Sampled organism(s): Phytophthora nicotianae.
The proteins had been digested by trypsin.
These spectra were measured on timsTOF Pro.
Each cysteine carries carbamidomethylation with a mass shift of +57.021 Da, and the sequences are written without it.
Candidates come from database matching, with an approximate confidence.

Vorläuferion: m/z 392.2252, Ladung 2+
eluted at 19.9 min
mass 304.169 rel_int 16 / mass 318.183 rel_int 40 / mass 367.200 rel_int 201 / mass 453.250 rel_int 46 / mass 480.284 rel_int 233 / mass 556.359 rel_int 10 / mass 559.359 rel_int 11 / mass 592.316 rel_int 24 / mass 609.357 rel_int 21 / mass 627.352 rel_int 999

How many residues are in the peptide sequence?
The peptide has 7 residues.

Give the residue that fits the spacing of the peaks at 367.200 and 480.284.
They sit 113.084 apart, and that matches leucine or isoleucine (L/I) (residue mass 113.084).

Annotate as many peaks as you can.
367.20 is y3 | 480.28 is y4 | 627.35 is y5 | 304.17 is b3 | 318.18 is int. FLG

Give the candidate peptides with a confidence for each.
{"GVFLGYK": 0.98}

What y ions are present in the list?
y3, y4 and y5.